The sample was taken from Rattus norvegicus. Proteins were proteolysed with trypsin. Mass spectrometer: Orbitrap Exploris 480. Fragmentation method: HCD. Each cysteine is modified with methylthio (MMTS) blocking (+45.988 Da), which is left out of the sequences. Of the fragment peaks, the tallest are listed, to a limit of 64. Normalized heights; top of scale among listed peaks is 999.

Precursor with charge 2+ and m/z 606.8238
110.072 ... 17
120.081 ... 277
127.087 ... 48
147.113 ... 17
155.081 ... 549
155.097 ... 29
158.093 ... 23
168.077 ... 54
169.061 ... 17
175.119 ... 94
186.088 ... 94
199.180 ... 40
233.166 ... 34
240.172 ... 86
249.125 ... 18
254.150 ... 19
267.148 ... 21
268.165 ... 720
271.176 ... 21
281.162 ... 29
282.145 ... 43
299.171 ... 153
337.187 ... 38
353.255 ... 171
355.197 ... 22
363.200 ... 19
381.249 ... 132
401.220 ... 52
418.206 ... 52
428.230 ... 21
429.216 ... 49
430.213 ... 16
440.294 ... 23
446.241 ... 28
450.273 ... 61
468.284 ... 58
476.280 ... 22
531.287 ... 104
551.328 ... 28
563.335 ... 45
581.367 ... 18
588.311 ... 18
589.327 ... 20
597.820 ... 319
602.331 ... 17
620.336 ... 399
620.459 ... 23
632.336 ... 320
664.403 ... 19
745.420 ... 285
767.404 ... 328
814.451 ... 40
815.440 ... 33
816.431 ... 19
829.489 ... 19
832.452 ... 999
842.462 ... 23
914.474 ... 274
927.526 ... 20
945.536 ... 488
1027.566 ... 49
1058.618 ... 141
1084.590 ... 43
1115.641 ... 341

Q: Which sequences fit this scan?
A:
* QGLFFGSLTSR 99%

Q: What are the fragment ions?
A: 120.081: immonium F | 158.093: a2 | 168.077: b2-H2O | 169.061: b2-NH3 | 175.119: y1 | 186.088: b2 | 271.176: a3 | 281.162: b3-H2O | 282.145: b3-NH3 | 299.171: b3 | 363.200: y3 | 428.230: b4-H2O | 429.216: b4-NH3 | 446.241: b4 | 476.280: y4 | 597.820: precursor-H2O++ | 602.331: y6-H2O | 620.336: y6 | 767.404: y7 | 914.474: y8 | 1027.566: y9 | 1084.590: y10